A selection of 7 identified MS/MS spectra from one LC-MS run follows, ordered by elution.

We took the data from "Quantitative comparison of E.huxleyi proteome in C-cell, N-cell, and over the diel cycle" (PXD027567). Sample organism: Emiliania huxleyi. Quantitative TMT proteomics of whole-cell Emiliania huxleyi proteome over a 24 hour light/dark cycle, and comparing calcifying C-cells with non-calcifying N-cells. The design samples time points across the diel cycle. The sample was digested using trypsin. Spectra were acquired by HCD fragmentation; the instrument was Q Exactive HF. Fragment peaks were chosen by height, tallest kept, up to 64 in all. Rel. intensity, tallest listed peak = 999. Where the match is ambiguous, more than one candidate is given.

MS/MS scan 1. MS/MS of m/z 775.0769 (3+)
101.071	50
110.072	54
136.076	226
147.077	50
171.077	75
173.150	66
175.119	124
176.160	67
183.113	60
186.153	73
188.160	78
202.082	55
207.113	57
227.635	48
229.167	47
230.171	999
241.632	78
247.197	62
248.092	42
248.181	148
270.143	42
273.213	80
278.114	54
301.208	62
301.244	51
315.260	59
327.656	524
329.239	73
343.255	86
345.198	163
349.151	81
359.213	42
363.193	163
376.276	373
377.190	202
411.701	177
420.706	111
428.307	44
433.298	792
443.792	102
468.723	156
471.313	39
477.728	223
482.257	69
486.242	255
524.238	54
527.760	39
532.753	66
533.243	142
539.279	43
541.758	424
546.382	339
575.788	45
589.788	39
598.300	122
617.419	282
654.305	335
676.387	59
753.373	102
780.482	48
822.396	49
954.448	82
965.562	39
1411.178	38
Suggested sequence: [TMT6plex]-DHGDVSNQLYANYAIGK[TMT6plex]
Probability: 0.99
Share of listed intensity explained: 74%
Order not shown by the fragments: A11-N12
Identified fragments: y1 = 376.276, y2 = 433.298, y3 = 546.382, y4 = 617.419, y5 = 780.482, y7 = 965.562, b1 = 345.198, b2 = 482.257, b2++ = 241.632, b3 = 539.279, b3++ = 270.143, b4 = 654.305, b4++ = 327.656, b5 = 753.373, b5++ = 377.190, b6++ = 420.706, b7 = 954.448, b7++ = 477.728, b8++ = 541.758, b9++ = 598.300, b6-H2O = 822.396, b6-H2O++ = 411.701, b7-H2O++ = 468.723, b8-H2O++ = 532.753, b8-NH3++ = 533.243, b9-NH3++ = 589.788, internal SN = 202.082, internal NY = 278.114, internal YAN = 349.151, Q immonium = 101.071, H immonium = 110.072, Y immonium = 136.076, tag ion = 230.171

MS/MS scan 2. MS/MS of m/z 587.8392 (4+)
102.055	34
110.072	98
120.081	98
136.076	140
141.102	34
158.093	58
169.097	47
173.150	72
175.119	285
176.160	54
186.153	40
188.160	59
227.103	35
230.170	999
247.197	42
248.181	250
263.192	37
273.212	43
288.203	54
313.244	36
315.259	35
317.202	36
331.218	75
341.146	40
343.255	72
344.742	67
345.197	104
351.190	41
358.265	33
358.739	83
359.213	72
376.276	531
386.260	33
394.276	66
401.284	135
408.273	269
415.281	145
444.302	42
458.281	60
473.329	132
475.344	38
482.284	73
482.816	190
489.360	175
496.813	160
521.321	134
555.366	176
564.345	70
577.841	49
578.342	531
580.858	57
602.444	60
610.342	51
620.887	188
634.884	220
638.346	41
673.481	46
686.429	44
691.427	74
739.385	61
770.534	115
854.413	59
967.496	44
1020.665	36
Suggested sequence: [TMT6plex]-DLK[TMT6plex]PENLLIDEQGHIR
Probability: 0.99
Share of listed intensity explained: 45%
Order not shown by the fragments: P4-E5, G13-H14
Identified fragments: y1 = 175.119, y2 = 288.203, y4 = 482.284, y5 = 610.342, y6 = 739.385, y7 = 854.413, y8 = 967.496, b1 = 345.197, b2 = 458.281, b3++ = 408.273, b5++ = 521.321, b6++ = 578.342, b7++ = 634.884, b8++ = 691.427, y1-NH3 = 158.093, a1 = 317.202, internal PEN = 341.146, E immonium = 102.055, H immonium = 110.072, tag ion = 230.170

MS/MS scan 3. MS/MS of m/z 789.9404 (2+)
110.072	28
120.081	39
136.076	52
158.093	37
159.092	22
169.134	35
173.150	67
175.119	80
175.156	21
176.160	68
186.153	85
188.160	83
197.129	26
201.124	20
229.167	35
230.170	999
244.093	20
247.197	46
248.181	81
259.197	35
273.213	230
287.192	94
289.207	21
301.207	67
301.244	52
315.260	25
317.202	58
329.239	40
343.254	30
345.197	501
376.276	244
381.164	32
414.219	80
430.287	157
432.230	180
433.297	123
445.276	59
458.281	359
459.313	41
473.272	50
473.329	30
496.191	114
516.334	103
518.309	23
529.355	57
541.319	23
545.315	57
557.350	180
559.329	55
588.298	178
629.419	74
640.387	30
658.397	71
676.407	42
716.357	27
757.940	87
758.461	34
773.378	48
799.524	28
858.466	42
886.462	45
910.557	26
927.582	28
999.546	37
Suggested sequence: [TMT6plex]-GWDQGLLGM[Oxidation]K[TMT6plex]
Probability: 0.85
Share of listed intensity explained: 39%
Order not shown by the fragments: G8-M9
Identified fragments: y1 = 376.276, b1 = 287.192, b2 = 473.272, b3 = 588.298, b4 = 716.357, b5 = 773.378, b6 = 886.462, b7 = 999.546, y2-CH4SO = 459.313, y3-CH4SO = 516.334, y4-CH4SO = 629.419, y6-CH4SO = 799.524, y7-CH4SO = 927.582, a1 = 259.197, a2 = 445.276, a6 = 858.466, p-CH4SO++ = 757.940, W immonium = 159.092, tag ion = 230.170

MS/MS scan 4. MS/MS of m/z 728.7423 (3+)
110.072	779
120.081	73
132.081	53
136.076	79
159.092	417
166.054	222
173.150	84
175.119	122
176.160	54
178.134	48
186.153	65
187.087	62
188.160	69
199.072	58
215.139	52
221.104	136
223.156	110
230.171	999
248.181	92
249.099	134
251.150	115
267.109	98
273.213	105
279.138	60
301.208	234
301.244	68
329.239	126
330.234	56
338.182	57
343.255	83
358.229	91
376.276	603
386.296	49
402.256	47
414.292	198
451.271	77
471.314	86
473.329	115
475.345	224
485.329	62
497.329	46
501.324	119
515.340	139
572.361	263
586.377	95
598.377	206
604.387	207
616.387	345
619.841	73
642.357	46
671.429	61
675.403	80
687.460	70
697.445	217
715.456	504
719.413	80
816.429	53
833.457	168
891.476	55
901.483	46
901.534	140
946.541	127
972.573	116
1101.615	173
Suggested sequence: [TMT6plex]-ALTTVWAEHLNDEVK[TMT6plex]
Probability: 0.99
Share of listed intensity explained: 71%
Order not shown by the fragments: none
Identified fragments: y1 = 376.276, y2 = 475.345, y3 = 604.387, y4 = 719.413, y5 = 833.457, y6 = 946.541, b1 = 301.208, b2 = 414.292, b3 = 515.340, b4 = 616.387, b5 = 715.456, b6 = 901.534, b7 = 972.573, b8 = 1101.615, b9++ = 619.841, y3-H2O = 586.377, y5-NH3 = 816.429, b3-H2O = 497.329, b4-H2O = 598.377, b5-H2O = 697.445, a1 = 273.213, a2 = 386.296, a5 = 687.460, internal LT = 215.139, internal HL-CO = 223.156, internal EH-H2O = 249.099, internal HL = 251.150, internal EH = 267.109, H immonium = 110.072, W immonium = 159.092, tag ion = 230.171

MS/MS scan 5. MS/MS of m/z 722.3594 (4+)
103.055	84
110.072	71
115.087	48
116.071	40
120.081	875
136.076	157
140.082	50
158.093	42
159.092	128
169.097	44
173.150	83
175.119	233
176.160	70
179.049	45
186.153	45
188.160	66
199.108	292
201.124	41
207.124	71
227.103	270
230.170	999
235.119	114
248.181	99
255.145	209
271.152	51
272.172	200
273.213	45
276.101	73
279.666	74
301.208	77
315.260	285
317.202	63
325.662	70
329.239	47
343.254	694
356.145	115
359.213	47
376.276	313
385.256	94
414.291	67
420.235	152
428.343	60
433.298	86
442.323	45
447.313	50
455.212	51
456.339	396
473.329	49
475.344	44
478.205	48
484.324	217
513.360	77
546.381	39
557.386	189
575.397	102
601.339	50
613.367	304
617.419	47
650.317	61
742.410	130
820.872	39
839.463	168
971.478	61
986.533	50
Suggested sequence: [TMT6plex]-SWM[Oxidation]AAQDQPHENFIFPEEVLPR
Probability: 0.99
Share of listed intensity explained: 48%
Order not shown by the fragments: W2-M3, A4-N12, F13-I14
Identified fragments: y1 = 175.119, y2 = 272.172, y3 = 385.256, y4 = 484.324, y5 = 613.367, y6 = 742.410, y7 = 839.463, y7++ = 420.235, y8 = 986.533, b1 = 317.202, b3 = 650.317, b12++ = 820.872, y1-NH3 = 158.093, y2-NH3 = 255.145, b7-CH4SO = 971.478, internal PEE = 356.145, internal PEEV = 455.212, internal DQPH = 478.205, H immonium = 110.072, F immonium = 120.081, W immonium = 159.092, tag ion = 230.170

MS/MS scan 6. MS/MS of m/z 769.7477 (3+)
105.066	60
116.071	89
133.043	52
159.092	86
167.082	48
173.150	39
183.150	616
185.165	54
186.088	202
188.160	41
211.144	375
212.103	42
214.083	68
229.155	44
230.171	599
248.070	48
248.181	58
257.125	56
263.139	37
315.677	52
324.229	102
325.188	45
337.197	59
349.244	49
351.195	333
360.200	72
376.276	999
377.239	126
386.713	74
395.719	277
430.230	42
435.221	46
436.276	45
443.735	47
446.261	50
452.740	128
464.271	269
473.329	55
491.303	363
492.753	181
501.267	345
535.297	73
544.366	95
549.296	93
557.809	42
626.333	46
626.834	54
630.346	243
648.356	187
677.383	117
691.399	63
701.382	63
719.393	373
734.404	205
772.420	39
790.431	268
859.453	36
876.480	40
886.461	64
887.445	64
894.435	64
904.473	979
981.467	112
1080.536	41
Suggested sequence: [TMT6plex]-FSPSAANPLIVSC[Carbamidomethyl]GWDK[TMT6plex]
Probability: 0.99
Share of listed intensity explained: 72%
Order not shown by the fragments: P3-S4, P8-I10
Identified fragments: y1 = 376.276, y2 = 491.303, y3 = 677.383, y4 = 734.404, y5 = 894.435, y6 = 981.467, y7 = 1080.536, b1 = 377.239, b2 = 464.271, b4 = 648.356, b5 = 719.393, b6 = 790.431, b7 = 904.473, b2-H2O = 446.261, b4-H2O = 630.346, b5-H2O = 701.382, b6-H2O = 772.420, b7-H2O = 886.461, b7-NH3 = 887.445, a1 = 349.244, a2 = 436.276, a5 = 691.399, a7 = 876.480, internal PL-CO = 183.150, internal AN = 186.088, internal PL = 211.144, internal NP = 212.103, internal SC[Carbamidomethyl] = 248.070, internal AAN = 257.125, internal PLI = 324.229, internal NPL = 325.188, C(cam) immonium = 133.043, W immonium = 159.092, tag ion = 230.171

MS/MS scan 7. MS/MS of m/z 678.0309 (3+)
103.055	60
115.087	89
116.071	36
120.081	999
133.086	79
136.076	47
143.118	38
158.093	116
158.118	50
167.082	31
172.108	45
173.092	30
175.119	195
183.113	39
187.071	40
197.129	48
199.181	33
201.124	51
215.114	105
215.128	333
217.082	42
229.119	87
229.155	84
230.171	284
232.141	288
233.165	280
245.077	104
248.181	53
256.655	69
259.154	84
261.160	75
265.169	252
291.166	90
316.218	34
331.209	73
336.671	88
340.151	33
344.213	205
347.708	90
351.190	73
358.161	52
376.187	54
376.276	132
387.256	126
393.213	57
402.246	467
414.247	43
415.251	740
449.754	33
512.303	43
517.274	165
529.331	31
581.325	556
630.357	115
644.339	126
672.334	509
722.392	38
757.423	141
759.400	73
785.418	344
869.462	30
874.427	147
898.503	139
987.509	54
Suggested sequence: [TMT6plex]-NAPC[Carbamidomethyl]IIFIDEIDAVGR
Probability: 0.90
Alternative assignments: [TMT6plex]-NAPC[Carbamidomethyl]LIFIDEIDAVGR (prob. 0.10)
Mass alone cannot separate the I and L versions.
Share of listed intensity explained: 70%
Order not shown by the fragments: none
Identified fragments (best match): y1 = 175.119, y2 = 232.141, y3 = 331.209, y4 = 402.246, y5 = 517.274, y6 = 630.357, y7 = 759.400, y8 = 874.427, y9 = 987.509, b1 = 344.213, b2 = 415.251, b3 = 512.303, b4 = 672.334, b5 = 785.418, b6 = 898.503, y1-NH3 = 158.093, y2-NH3 = 215.114, a1 = 316.218, a2 = 387.256, a4 = 644.339, a5 = 757.423, internal DA = 187.071, internal ID-CO = 201.124, internal DE-CO = 217.082, internal ID = 229.119, internal IF-CO = 233.165, internal DE = 245.077, internal IF = 261.160, internal IDE-H2O = 340.151, internal IDE = 358.161, internal FID = 376.187, F immonium = 120.081, tag ion = 230.171